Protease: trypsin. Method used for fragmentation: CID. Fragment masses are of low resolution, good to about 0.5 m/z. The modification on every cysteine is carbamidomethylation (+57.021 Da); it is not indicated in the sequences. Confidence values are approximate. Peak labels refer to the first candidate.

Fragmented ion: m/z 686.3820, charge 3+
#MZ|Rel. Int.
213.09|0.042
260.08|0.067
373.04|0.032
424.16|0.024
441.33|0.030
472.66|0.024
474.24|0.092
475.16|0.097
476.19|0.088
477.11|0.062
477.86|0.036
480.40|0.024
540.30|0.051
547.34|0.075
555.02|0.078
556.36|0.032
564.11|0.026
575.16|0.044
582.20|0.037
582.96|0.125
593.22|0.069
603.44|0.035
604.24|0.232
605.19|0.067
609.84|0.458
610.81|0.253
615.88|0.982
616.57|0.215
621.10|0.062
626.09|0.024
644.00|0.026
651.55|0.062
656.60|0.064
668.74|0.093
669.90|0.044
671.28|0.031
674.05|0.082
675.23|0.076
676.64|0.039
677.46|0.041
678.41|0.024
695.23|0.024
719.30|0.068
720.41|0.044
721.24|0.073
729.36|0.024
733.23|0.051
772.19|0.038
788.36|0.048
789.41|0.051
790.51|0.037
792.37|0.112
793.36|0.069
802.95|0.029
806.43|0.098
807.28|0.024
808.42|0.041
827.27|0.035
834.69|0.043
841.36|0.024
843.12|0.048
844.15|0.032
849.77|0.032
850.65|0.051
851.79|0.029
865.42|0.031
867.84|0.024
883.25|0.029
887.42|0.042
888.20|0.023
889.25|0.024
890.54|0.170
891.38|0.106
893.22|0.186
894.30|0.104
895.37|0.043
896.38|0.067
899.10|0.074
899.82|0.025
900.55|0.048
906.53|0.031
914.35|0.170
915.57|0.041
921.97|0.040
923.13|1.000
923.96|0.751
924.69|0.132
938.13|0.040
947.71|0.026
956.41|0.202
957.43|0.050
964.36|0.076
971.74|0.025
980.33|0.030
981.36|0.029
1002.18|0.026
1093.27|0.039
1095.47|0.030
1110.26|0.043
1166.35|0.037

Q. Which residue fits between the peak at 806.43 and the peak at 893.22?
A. The gap amounts to 86.79; the matching residue is serine (S) at residue mass 87.03.

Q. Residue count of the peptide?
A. Its length is 21 residues.

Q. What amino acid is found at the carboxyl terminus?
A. K = lysine.

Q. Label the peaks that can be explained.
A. 213.09 b2+; 260.08 y2+; 474.24 y4+; 582.96 b13++; 593.22 b6+; 719.30 y6+; 792.37 b17++; 806.43 y7+; 807.28 y7+ iso1; 890.54 b19-H2O++; 893.22 y8+; 894.30 y8+ iso1; 914.35 y19-NH3++ or y19-H2O++; 923.13 y19++; 956.41 b20++; 964.36 y9+

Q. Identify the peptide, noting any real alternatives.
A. VIPGLLGGSADLASSNMTLLK
Assignment confidence: highly likely, 85%
Competing matches: VLPGLLGGSADLASSNMTLLK - less likely, 10%
The sequence fits with Ile and with Leu.

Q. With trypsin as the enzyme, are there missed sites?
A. No missed cleavages.